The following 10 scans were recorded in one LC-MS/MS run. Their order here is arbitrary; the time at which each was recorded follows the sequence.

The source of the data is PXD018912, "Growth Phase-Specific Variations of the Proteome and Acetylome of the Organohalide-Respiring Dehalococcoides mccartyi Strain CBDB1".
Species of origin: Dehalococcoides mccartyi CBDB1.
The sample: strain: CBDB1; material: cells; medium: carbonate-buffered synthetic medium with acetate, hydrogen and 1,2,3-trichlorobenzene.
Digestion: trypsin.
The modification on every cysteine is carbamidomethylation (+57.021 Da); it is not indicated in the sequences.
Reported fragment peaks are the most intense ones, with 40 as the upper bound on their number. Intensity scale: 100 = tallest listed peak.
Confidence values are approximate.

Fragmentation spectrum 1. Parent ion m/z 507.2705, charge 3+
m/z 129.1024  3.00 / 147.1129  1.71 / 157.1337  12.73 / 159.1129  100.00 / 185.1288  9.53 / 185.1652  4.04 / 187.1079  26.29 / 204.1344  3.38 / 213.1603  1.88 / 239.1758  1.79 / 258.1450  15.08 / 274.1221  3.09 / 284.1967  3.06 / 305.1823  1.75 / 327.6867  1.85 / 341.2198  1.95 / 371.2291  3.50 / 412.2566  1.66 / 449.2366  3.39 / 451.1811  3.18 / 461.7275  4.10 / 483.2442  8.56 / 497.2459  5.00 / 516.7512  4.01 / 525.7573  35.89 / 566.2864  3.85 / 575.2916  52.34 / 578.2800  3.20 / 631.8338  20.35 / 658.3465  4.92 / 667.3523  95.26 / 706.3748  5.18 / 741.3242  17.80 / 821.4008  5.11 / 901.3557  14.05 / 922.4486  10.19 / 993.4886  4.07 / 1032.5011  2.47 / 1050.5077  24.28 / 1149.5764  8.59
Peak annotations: 159.1129 [a2], 667.3523 [y14^2], 575.2916 [y12^2], 525.7573 [y11^2], 187.1079 [b2], 1050.5077 [y11], 631.8338 [y13^2], 258.1450 [b3], 157.1337 [internal AL-CO], 922.4486 [y9], 185.1288 [internal AL], 1149.5764 [y12], 706.3748 [y7], 821.4008 [y8], 497.2459 [y10^2], 658.3465 [y14-H2O^2], 461.7275 [y9^2], 993.4886 [y10], 185.1652 [internal LV-CO], 516.7512 [y11-H2O^2], 566.2864 [y12-H2O^2], 371.2291 [b4], 449.2366 [y5], 204.1344 [y2], 578.2800 [y6], 284.1967 [internal VAL], 129.1024 [y1-H2O], 1032.5011 [y11-H2O], 341.2198 [internal ALVG], 213.1603 [internal LV], 305.1823 [y3], 147.1129 [y1]
Possible sequences:
  SVALVGATDKEGSTGK | very strong, 99%
Eluted at 27.7 min

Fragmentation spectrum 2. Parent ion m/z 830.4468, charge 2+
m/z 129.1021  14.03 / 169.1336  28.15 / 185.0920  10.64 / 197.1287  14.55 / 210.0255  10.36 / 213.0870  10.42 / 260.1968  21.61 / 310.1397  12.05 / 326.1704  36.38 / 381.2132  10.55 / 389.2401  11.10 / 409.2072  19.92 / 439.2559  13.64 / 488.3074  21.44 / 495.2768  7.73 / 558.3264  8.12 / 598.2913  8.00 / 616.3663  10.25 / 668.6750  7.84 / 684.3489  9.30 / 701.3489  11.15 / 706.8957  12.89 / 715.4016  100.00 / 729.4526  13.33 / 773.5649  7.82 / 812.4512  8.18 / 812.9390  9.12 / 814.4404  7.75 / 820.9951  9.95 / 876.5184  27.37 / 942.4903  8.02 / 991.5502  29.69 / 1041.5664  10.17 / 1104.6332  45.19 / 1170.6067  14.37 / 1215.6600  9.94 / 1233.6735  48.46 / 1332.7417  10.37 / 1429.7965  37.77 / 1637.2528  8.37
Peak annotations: 715.4016 [y12^2], 1233.6735 [y10], 1104.6332 [y9], 1429.7965 [y12], 326.1704 [internal PVE], 991.5502 [y8], 169.1336 [internal PV-CO], 876.5184 [y7], 260.1968 [y2], 488.3074 [y4], 409.2072 [b4-H2O], 197.1287 [internal PV], 439.2559 [internal PVEL], 729.4526 [y6], 310.1397 [b3-H2O], 701.3489 [internal PVELDF], 389.2401 [y3], 213.0870 [b2-H2O], 1332.7417 [y11], 616.3663 [y5], 1215.6600 [y10-H2O]
Possible sequences:
  ETPVELDFLQVEKL | very strong, 99%
Eluted at 90.7 min

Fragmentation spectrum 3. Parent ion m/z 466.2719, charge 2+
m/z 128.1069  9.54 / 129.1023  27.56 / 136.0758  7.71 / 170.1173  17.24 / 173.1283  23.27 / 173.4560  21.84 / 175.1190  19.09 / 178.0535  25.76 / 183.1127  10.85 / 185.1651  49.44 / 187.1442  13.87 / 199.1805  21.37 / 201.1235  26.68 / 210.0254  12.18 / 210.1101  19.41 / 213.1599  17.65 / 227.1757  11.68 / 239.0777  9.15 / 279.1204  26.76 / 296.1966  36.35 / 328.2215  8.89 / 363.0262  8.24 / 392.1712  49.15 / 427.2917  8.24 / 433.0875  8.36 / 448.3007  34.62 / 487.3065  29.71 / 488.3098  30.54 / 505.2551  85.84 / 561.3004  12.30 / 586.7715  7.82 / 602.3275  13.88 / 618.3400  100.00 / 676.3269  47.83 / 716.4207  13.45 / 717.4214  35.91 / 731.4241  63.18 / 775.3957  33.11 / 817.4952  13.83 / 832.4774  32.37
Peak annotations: 618.3400 [y5], 505.2551 [y4], 731.4241 [y6], 392.1712 [y3], 296.1966 [b3-H2O], 832.4774 [y7], 201.1235 [b2], 173.1283 [a2], 199.1805 [internal IL-CO], 175.1190 [y1], 227.1757 [internal IL], 183.1127 [b2-H2O], 328.2215 [internal TIL], 427.2917 [b4]
Possible sequences:
  VTILLGCR | very strong, 99%
Eluted at 51.0 min

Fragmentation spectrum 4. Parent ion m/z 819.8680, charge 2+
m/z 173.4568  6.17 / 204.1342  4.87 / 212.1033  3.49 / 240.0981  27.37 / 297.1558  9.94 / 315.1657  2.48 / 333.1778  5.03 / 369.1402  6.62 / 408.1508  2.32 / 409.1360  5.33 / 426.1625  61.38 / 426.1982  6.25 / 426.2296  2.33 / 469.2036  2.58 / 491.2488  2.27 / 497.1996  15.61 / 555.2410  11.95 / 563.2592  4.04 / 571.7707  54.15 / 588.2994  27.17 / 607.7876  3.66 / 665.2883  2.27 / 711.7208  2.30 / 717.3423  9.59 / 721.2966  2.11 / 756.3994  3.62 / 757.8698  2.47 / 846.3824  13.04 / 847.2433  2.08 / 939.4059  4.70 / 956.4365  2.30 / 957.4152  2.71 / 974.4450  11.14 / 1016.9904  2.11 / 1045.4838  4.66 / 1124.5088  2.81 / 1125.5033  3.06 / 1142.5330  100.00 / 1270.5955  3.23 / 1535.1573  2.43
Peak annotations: 1142.5330 [y11], 426.1625 [b4], 571.7707 [y11^2], 240.0981 [b2], 588.2994 [y6], 497.1996 [b5], 846.3824 [y8], 555.2410 [internal PAQEE], 974.4450 [y9], 297.1558 [internal PAQ], 717.3423 [y7], 369.1402 [b3], 426.1982 [internal PAQE], 409.1360 [b4-NH3], 333.1778 [y3], 204.1342 [y2], 1045.4838 [y10], 563.2592 [y11-NH3^2], 212.1033 [a2], 1270.5955 [y13], 1125.5033 [y11-NH3], 957.4152 [y9-NH3], 469.2036 [a5], 315.1657 [y3-H2O], 408.1508 [b4-H2O], 956.4365 [y9-H2O], 665.2883 [b7], 491.2488 [y5]
Possible sequences:
  (pyro)-QQEGAPAQEEPSAEGK | very strong, 99%
Eluted at 31.0 min

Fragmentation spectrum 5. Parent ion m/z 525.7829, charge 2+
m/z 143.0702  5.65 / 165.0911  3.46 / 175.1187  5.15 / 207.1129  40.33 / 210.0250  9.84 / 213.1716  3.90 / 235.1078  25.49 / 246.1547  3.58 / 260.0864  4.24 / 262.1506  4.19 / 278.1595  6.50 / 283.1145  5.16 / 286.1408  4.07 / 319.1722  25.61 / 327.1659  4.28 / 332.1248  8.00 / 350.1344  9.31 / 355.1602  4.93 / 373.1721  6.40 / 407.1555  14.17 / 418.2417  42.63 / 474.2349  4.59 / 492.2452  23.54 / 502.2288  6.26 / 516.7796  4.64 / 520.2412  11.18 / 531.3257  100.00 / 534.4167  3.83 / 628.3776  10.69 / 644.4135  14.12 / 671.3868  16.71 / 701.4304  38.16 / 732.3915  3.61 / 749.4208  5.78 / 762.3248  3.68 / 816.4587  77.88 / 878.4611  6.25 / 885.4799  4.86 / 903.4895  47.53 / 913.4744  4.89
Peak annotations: 531.3257 [y5], 816.4587 [y8], 903.4895 [y9], 418.2417 [y4], 207.1129 [a2], 701.4304 [y7], 319.1722 [y3], 235.1078 [b2], 492.2452 [a5], 407.1555 [b4], 644.4135 [y6], 520.2412 [b5], 350.1344 [b3], 332.1248 [b3-H2O], 373.1721 [internal SDGI], 502.2288 [b5-H2O], 175.1187 [y1], 885.4799 [y9-H2O], 516.7796 [prec-H2O^2], 260.0864 [internal SDG], 262.1506 [y2], 286.1408 [internal DGI], 732.3915 [b7]
Possible sequences:
  FSDGIIVGSR | very strong, 99%
Eluted at 50.1 min

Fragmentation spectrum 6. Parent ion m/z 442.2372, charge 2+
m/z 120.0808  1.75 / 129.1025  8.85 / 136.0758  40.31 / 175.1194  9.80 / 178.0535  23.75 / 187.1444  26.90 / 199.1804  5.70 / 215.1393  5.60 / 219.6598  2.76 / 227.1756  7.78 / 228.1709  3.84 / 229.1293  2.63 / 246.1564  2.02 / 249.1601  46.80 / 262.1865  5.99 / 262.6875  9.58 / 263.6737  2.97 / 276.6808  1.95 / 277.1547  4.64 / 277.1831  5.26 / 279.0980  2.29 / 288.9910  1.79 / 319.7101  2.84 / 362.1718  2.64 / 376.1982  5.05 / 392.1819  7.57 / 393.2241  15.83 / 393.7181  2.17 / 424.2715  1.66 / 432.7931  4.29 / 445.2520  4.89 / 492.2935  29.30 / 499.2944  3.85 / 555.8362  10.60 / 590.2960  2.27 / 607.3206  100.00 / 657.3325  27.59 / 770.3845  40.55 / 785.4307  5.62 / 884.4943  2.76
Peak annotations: 607.3206 [y5], 249.1601 [a2], 770.3845 [y6], 136.0758 [imm Y], 492.2935 [y4], 393.2241 [y3], 175.1194 [y1], 392.1819 [b3], 376.1982 [y3-NH3], 277.1547 [b2], 362.1718 [internal DVF], 229.1293 [y2-NH3], 279.0980 [internal YD], 590.2960 [y5-NH3], 246.1564 [y2], 120.0808 [imm F]
Possible sequences:
  LYDVFAR | very strong, 99%
Probably co-isolated: TLLLVKPDGVNR [z=3] - 215.1393 [b2], 445.2520 [y4], 657.3325 [y6], 785.4307 [y7], 884.4943 [y8]
Eluted at 57.4 min

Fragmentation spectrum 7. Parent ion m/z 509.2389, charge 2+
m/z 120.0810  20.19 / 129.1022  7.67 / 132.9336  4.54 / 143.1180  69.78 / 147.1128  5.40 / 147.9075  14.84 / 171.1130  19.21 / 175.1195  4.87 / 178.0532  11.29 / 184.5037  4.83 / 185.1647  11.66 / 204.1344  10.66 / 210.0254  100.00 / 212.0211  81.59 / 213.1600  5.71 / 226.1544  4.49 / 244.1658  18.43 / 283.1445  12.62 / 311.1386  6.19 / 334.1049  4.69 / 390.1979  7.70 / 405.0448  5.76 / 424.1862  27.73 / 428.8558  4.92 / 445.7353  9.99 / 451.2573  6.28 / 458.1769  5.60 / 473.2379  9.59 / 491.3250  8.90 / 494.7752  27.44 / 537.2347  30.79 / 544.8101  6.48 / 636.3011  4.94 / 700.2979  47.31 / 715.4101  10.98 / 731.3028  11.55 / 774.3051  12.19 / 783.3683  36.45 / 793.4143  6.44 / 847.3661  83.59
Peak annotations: 847.3661 [y7], 143.1180 [a2], 700.2979 [y6], 783.3683 [y7-CH4SO], 537.2347 [y5], 424.1862 [y7^2], 120.0810 [imm F], 171.1130 [b2], 283.1445 [internal FY-CO], 204.1344 [y2], 473.2379 [y5-CH4SO], 390.1979 [y4], 129.1022 [y1-H2O], 311.1386 [internal FY], 458.1769 [internal FYM(ox)], 147.1128 [y1], 636.3011 [y6-CH4SO], 334.1049 [internal M(ox)AD]
Possible sequences:
  AVFYM(ox)ADGK | very strong, 99%
Eluted at 33.8 min

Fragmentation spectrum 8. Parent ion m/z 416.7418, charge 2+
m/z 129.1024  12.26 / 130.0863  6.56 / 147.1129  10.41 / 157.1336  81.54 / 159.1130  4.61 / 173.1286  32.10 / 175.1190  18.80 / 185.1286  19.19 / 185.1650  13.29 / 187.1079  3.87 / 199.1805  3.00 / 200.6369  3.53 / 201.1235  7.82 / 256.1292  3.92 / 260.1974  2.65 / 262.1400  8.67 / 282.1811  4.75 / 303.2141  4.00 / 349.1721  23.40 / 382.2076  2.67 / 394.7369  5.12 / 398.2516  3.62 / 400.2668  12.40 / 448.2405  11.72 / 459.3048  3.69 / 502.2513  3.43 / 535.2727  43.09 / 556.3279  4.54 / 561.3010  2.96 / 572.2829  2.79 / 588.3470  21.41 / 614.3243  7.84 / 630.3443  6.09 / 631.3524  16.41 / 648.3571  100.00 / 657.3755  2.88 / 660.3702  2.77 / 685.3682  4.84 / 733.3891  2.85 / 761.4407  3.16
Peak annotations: 648.3571 [y6], 157.1336 [a2], 535.2727 [y5], 173.1286 [internal LS-CO], 349.1721 [y3], 185.1286 [b2], 129.1024 [y1-H2O], 448.2405 [y4], 147.1129 [y1], 262.1400 [y2], 201.1235 [internal LS], 130.0863 [y1-NH3], 630.3443 [y6-H2O], 159.1130 [internal SV-CO], 187.1079 [internal SV], 761.4407 [y7]
Possible sequences:
  AILSVSDK | very strong, 99%
Eluted at 32.2 min

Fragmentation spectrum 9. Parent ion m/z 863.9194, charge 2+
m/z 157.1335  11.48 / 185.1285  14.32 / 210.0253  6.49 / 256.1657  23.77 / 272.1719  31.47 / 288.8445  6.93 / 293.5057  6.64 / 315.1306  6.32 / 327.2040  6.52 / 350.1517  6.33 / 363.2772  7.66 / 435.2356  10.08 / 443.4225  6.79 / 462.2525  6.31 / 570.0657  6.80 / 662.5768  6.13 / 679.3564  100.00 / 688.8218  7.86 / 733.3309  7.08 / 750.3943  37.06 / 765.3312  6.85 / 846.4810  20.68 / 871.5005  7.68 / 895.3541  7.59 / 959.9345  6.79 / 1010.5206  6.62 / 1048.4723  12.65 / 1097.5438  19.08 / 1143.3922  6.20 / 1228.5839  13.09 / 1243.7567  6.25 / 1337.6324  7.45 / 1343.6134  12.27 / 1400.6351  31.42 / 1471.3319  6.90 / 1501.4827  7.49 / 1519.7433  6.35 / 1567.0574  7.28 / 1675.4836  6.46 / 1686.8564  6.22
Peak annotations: 679.3564 [y5], 750.3943 [y6], 272.1719 [y2], 1400.6351 [y12], 256.1657 [b3], 1097.5438 [y9], 185.1285 [b2], 1228.5839 [y10], 1048.4723 [b11], 1343.6134 [y11], 157.1335 [a2], 435.2356 [y3], 1010.5206 [y8], 327.2040 [b4], 315.1306 [internal AAGD]
Possible sequences:
  ALAAGDMSM(ox)LAPFYPR | very strong, 99%
Eluted at 84.9 min

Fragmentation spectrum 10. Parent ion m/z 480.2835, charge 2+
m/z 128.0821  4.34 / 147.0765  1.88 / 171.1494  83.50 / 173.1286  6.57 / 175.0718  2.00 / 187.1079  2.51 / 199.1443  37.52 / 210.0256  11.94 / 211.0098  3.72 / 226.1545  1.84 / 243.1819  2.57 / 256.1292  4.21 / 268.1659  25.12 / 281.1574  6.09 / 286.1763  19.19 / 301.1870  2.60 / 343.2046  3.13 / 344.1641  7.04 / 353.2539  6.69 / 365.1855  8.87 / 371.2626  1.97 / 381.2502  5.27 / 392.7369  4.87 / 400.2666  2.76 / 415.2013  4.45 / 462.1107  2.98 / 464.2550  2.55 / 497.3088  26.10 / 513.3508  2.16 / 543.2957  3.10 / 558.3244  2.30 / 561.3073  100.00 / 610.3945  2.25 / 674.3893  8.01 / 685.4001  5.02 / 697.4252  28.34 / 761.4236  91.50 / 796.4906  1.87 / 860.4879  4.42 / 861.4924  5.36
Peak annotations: 561.3073 [y5], 761.4236 [y7], 171.1494 [a2], 199.1443 [b2], 697.4252 [y7-CH4SO], 497.3088 [y5-CH4SO], 268.1659 [b3-H2O], 286.1763 [b3], 365.1855 [y3], 674.3893 [y6], 344.1641 [internal PVM(ox)], 281.1574 [y5^2], 381.2502 [b4-H2O], 415.2013 [internal PVM(ox)A], 860.4879 [y8], 301.1870 [y3-CH4SO], 464.2550 [y4], 187.1079 [internal VS], 610.3945 [y6-CH4SO], 796.4906 [y8-CH4SO]
Possible sequences:
  VVSIPVM(ox)AK | very strong, 99%
Eluted at 37.9 min